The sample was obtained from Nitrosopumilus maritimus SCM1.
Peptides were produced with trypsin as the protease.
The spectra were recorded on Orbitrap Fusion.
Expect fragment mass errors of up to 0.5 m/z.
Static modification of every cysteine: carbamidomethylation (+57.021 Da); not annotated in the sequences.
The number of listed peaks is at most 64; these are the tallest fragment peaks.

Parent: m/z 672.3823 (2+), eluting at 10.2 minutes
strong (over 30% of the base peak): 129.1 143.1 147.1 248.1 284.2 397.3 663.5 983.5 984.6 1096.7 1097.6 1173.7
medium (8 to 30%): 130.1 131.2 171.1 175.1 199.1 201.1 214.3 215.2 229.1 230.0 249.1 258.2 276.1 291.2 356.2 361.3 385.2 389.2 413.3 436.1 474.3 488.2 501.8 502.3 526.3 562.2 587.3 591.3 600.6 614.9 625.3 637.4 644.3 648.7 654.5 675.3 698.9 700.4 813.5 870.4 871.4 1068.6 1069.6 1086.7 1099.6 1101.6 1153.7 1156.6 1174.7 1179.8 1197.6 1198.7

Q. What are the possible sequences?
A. AVSTERPELITK
Assignment confidence: 0.99

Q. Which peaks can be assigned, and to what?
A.
- 147.1: y(1)
- 248.1: y(2)
- 361.3: y(3)
- 474.3: y(4)
- 700.4: y(6)
- 1086.7: y(9)
- 1173.7: y(10)
- 587.3: y(10)^2+
- 171.1: b(2)
- 258.2: b(3)
- 488.2: b(5)
- 644.3: b(6)
- 870.4: b(8)
- 983.5: b(9)
- 1096.7: b(10)
- 1197.6: b(11)
- 129.1: y(1)-H2O
- 1156.6: y(10)-NH3
- 143.1: a(2)
- 230.0: a(3) or y(2)-H2O
- 1068.6: y(9)-H2O or a(10)
- 663.5: p-H2O^2+
- 984.6: b(9) iso1
- 1097.6: b(10) iso1
- 1174.7: y(10) iso1
- 1198.7: b(11) iso1

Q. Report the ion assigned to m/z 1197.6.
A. Ion: b(11). m/z: 1197.6. Corresponds to the first 11 residues (AVSTERPELIT), charge 1+.